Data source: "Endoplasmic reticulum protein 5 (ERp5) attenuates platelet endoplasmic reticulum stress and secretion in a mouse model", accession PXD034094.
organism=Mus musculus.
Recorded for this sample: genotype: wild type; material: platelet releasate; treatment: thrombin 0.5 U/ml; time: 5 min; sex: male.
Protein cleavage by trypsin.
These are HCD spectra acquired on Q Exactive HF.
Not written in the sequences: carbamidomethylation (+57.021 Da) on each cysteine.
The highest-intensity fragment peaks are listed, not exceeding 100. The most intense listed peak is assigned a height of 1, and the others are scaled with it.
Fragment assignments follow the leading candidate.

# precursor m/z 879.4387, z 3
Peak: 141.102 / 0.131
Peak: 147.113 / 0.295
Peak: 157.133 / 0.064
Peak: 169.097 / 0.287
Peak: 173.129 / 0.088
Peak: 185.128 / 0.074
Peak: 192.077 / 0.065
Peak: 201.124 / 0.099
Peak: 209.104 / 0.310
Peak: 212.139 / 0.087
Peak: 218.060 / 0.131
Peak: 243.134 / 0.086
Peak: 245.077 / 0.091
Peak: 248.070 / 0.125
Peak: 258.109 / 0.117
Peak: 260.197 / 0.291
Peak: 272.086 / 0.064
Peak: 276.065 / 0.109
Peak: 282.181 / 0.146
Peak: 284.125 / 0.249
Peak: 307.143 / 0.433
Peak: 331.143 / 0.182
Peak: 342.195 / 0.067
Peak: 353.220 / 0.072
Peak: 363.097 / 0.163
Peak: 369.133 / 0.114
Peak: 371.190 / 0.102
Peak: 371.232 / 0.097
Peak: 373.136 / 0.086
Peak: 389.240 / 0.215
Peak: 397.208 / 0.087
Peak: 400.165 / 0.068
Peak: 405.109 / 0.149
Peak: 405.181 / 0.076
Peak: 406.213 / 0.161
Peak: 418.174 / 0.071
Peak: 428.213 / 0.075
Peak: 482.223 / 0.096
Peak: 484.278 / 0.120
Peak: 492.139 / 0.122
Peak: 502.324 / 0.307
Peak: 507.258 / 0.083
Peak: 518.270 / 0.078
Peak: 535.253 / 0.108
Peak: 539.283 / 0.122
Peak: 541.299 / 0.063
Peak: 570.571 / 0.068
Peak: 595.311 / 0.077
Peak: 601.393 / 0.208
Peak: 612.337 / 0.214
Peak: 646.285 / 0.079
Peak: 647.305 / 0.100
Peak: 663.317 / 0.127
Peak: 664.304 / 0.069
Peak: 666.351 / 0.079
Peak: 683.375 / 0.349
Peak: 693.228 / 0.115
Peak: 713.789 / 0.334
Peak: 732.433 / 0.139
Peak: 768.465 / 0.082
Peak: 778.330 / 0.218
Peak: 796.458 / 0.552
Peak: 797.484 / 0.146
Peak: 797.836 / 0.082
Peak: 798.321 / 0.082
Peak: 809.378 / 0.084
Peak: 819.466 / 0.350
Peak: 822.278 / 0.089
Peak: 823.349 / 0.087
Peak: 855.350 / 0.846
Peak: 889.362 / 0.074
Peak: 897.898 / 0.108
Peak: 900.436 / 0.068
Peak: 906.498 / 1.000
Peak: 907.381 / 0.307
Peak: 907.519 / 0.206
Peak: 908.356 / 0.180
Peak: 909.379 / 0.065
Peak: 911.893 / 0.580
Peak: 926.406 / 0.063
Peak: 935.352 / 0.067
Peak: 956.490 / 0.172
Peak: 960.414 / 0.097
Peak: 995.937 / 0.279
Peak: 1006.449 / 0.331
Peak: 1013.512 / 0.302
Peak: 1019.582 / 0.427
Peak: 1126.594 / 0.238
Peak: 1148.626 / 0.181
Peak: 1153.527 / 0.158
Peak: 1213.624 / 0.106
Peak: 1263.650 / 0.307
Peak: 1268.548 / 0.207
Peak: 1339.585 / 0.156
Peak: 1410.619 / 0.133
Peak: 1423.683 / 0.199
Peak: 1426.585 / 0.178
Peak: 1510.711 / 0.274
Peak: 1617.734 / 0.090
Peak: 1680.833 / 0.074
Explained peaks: {"y1 +K": 147.113, "y2 +L": 260.197, "y3 +E": 389.240, "y4 +L": 502.324, "y5 +V": 601.393, "y6 +M": 732.433, "y7 +S": 819.466, "y8 +S": 906.498, "y9 +L": 1019.582, "y10 +E": 1148.626, "y11 +D": 1263.650, "y12 +C": 1423.683, "y13 +S": 1510.711, "y15 +GL": 1680.833, "b3 +(+26.02)-TKD": 371.190, "b4 +L": 484.278, "b5 +Q": 612.337, "b6 +A": 683.375, "b7 +I": 796.458, "b8 +C": 956.490, "b9 +G": 1013.512, "b9(2+)": 507.258, "b10 +L": 1126.594, "b11 +S": 1213.624, "b14 +CDE": 1617.734, "y3-18": 371.232, "b5-17": 595.311, "b6-17": 666.351, "a7": 768.465, "AI-28 internal": 157.133, "LS-28 internal": 173.129, "AI internal": 185.128, "LS internal": 201.124, "CG internal": 218.060, "EL internal": 243.134, "DE internal": 245.077, "SC internal": 248.070, "CD internal": 276.065, "ICG internal": 331.143, "SCD internal": 363.097, "CDE internal": 405.109, "SSMV internal": 405.181, "CGLS internal": 418.174, "DLQA internal": 428.213, "SCDE internal": 492.139}
Likeliest peptide: (+26.02)-TKDLQAICGLSCDELSSMVLELK
Posterior probability: 80%
Observed mass: 2635.294 Da